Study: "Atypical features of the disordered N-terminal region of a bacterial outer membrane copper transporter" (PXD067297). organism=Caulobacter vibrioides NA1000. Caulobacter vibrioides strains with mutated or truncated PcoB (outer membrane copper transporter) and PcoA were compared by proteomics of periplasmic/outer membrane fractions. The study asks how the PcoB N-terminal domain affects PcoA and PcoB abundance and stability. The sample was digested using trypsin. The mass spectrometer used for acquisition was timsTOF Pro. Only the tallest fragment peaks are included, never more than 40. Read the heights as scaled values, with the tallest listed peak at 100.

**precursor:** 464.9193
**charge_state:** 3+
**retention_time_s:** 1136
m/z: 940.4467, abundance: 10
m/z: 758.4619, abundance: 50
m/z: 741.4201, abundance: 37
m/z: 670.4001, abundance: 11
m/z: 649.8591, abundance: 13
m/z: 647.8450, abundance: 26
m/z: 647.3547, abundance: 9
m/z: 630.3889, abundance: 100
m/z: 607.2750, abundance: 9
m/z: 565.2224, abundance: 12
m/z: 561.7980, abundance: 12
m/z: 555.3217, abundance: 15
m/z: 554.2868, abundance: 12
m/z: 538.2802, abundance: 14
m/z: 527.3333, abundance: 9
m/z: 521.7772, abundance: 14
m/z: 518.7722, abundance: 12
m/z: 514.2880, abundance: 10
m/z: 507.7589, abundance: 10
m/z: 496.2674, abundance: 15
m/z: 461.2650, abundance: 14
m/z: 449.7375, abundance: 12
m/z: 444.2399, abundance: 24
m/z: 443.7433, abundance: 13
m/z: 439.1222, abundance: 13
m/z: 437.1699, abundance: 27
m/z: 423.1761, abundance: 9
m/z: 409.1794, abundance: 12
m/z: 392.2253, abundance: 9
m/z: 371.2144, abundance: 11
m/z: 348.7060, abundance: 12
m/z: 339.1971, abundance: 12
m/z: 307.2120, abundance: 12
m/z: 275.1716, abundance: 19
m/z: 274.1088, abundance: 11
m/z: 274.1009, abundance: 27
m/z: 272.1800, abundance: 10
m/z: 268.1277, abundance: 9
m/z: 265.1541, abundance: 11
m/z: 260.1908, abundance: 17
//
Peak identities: y3 +AGK at 275.1716, y6 +GLK[Carbamidomethyl] at 630.3889, y7 +Q at 758.4619, y8^2+ +Y at 461.2650, y9^2+ +D at 518.7722, y10^2+ +A at 554.2868, y12^2+ +VS at 647.3547, y7-NH3 at 741.4201, y7-NH3^2+ at 371.2144, b4-H2O at 339.1971, int(SADY) at 437.1699
Best hit: VVSADYQGLK[Carbamidomethyl]AGK
Match confidence: likely
Observed mass: 1391.736 Da